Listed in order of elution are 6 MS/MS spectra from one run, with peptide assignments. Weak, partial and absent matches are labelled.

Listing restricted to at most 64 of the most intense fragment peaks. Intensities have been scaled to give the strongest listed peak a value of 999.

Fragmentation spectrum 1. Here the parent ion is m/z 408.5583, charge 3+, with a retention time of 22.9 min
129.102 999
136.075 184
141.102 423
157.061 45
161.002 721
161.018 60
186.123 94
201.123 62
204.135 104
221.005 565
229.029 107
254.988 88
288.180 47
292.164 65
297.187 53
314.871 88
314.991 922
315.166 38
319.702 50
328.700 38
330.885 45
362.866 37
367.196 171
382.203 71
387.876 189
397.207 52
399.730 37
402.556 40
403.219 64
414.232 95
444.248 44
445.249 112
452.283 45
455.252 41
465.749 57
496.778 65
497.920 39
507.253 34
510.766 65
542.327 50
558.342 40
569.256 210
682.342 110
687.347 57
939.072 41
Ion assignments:
569.256	y5
136.075	imm(Y)
367.196	y3
682.342	y6
204.135	y2
414.232	b3
186.123	y2-H2O
510.766	b8 2+
397.207	b3-NH3
319.702	b5-NH3 2+
542.327	b4
455.252	y8 2+
402.556	precursor-H2O 3+
315.166	b2
Best match: KE[+57.0215]VKLSDYKG
Confidence in the match: toss-up
Other candidates: [+57.0215]-KEVKLSDYKG, long shot; K[+57.0215]EVKLSDYKG, long shot

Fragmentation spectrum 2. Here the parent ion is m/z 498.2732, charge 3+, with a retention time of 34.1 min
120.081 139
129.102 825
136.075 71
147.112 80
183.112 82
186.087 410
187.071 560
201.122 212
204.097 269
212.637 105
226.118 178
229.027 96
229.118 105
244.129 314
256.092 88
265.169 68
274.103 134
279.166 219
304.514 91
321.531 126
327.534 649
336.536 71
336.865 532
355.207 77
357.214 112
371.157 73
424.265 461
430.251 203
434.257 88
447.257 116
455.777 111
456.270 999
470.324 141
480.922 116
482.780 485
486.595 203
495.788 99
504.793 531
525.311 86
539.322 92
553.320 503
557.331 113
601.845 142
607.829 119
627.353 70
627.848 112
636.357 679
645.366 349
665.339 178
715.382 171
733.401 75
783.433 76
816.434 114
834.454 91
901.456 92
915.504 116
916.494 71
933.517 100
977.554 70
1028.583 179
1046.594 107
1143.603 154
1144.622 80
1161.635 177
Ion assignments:
456.270	b8 2+
636.357	b12-H2O 2+
187.071	y2-NH3
504.793	b9 2+
553.320	b10 2+
186.087	y2-H2O
645.366	b12 2+
244.129	b2
204.097	y2
279.166	b5 2+
201.122	int(VT)
226.118	b2-H2O
601.845	b11 2+
274.103	y3-NH3
447.257	b8-H2O 2+
557.331	b5
357.214	b3
229.118	int(N[+0.9840]I)
495.788	b9-H2O 2+
539.322	b5-H2O
183.112	int(VT-H2O)
355.207	int(TPR)
371.157	y4-NH3
Best match: KN[+0.9840]IVTPRTPPPSQG
Confidence in the match: near certain
Share of listed intensity explained: 48%; Species: Homo sapiens

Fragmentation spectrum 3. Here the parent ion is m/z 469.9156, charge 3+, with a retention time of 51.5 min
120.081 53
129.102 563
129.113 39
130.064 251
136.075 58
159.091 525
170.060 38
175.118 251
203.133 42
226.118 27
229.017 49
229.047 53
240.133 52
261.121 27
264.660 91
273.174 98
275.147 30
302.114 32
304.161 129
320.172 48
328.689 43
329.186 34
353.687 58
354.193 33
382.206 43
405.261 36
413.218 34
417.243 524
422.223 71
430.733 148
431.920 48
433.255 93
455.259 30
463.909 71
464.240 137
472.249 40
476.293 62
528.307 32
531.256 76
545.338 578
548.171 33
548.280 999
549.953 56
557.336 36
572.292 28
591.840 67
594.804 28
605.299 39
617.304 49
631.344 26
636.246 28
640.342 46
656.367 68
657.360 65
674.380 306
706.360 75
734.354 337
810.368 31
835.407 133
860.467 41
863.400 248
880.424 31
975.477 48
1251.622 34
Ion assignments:
548.280	b4
545.338	y4
159.091	imm(W)
417.243	y3
734.354	b5
674.380	y5
175.118	y1
863.400	b6
430.733	y6 2+
464.240	precursor-NH3 3+
835.407	a6
304.161	y2
273.174	y4 2+
433.255	b3
264.660	y4-NH3 2+
531.256	b4-NH3
706.360	a5
422.223	y6-NH3 2+
463.909	precursor-H2O 3+
656.367	y5-H2O
657.360	y5-NH3
136.075	imm(Y)
975.477	y7
320.172	b2
328.689	y5-H2O 2+
860.467	y6
129.113	a1
405.261	a3
1251.622	y9
329.186	y5-NH3 2+
528.307	y4-NH3
302.114	int(DW)
Best match: RYIDWEKLER
Confidence in the match: near certain
Share of listed intensity explained: 73%; Species: Homo sapiens; Termini: one end was not made by the enzyme

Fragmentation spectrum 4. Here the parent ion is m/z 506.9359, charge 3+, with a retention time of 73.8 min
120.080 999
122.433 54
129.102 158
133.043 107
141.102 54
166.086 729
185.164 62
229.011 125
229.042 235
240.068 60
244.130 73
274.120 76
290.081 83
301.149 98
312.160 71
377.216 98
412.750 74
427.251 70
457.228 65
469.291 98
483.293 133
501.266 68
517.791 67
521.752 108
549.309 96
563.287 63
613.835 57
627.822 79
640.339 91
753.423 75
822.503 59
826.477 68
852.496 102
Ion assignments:
120.080	imm(F)
166.086	y1
483.293	b8 2+
133.043	imm(C(cam))
852.496	b7
377.216	b6 2+
301.149	b2
640.339	b5
290.081	int(C[+57.0215]E)
627.822	b10 2+
274.120	int(LC[+57.0215])
753.423	b6
312.160	b5-NH3 2+
501.266	precursor-NH3 3+
Best match: KD[+57.0215]PNKLVLC[+57.0215]EVF
Confidence in the match: toss-up
Other candidates: KDPNK[+57.0215]LVLC[+57.0215]EVF, long shot; [+57.0215]-KDPNKLVLC[+57.0215]EVF, long shot

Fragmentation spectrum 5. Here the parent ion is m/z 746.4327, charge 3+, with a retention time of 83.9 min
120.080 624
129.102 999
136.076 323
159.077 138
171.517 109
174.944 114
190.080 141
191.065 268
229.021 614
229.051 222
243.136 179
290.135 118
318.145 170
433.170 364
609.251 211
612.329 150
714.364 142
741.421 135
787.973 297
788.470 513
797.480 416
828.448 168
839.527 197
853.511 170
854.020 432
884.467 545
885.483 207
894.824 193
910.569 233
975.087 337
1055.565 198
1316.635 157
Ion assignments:
788.470	b15-H2O 2+
854.020	b16 2+
797.480	b15 2+
975.087	b18 2+
910.569	b17 2+
Best match: KIKDRLPLAVVGSN[+0.9840]TIIEVNG
Confidence in the match: likely

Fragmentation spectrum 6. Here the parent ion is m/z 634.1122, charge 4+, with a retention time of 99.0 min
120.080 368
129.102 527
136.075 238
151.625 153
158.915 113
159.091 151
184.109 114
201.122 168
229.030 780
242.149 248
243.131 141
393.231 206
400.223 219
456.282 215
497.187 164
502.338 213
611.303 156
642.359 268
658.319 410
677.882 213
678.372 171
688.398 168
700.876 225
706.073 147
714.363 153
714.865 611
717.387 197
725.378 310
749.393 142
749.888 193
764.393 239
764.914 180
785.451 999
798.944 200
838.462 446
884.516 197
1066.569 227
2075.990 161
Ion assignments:
785.451	y7
838.462	b8
725.378	b7
642.359	y12 2+
1066.569	b10
456.282	b4
677.882	y13 2+
502.338	y4
393.231	y7 2+
798.944	y15 2+
884.516	y8
688.398	y6
611.303	int(PGDIVE)
Best match: KDIVPGDIVEIAVGDKVPADIRLT
Confidence in the match: very likely
Share of listed intensity explained: 38%; Species: Homo sapiens; Termini: one end was not made by the enzyme

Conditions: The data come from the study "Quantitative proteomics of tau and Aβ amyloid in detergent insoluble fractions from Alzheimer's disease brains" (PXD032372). In terms of species, the sample is from Homo sapiens. Conditions of this sample: material: frontal cortex; clinical group: Alzheimer's disease. Enzyme used for proteolysis: Lys-N. Instrument used: Orbitrap Eclipse. Fragmentation used: HCD.